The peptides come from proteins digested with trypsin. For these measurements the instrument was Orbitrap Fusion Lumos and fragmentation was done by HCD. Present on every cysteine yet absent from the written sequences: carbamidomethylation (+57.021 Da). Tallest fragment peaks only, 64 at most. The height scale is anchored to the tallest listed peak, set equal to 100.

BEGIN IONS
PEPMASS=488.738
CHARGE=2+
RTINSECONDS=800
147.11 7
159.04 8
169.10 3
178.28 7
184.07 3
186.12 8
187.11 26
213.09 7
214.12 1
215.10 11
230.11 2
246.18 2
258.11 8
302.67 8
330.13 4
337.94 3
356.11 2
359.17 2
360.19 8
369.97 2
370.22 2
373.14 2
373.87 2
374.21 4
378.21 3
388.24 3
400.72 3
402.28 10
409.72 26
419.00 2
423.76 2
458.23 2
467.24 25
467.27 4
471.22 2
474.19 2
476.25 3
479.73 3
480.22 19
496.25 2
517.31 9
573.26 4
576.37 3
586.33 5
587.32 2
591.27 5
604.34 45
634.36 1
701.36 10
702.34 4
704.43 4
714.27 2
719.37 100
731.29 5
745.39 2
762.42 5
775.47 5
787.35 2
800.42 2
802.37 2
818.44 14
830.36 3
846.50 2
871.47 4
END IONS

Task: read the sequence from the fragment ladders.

Neutral mass 975.461 Da (precursor m/z 488.738, 2+).

y fragments, read from the C-terminus, starting with one water and one proton (19.018):
y1 147.11: +128.09 = K
y2 246.18: +99.07 = V
y3 402.28: +156.10 = R
y4 517.31: +115.03 = D
y5 604.34: +87.03 = S
y6 719.37: +115.03 = D
y7 818.44: +99.07 = V
Beyond the last y ion, up to the whole peptide (MH+): 158.03 = D with the terminal +43.01

Starting from a proton (1.007), the b series reads from the N-terminus:
b1 159.04: +158.03 = D with the terminal +43.01
b2 258.11: +99.07 = V
b3 373.14: +115.03 = D
b ion 731.29: +358.15 = a gap, not read here
b ion 830.36: +99.07 = V
Subtract the last b ion from the whole peptide (MH+, less water): 128.10 = K

Match: [Carbamyl]-DVDSDRVK, calculated mass 975.462 Da.

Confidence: good, 85%
Peak identities: {"y1": 147.11, "b1": 159.04, "internal VD-28": 187.11, "internal VD": 215.10, "a2": 230.11, "y2": 246.18, "b2": 258.11, "y5(2+)": 302.67, "internal SDR": 359.17, "y6(2+)": 360.19, "b3": 373.14, "y7-18(2+)": 400.72, "y3": 402.28, "y7(2+)": 409.72, "internal DSDR": 474.19, "precursor-18(2+)": 479.73, "precursor-17(2+)": 480.22, "y4": 517.31, "y5-18": 586.33, "y5-17": 587.32, "y5": 604.34, "y6-18": 701.36, "y6-17": 702.34, "b6-17": 714.27, "y6": 719.37, "b6": 731.29, "y7-18": 800.42, "a7": 802.37, "y7": 818.44, "b7": 830.36}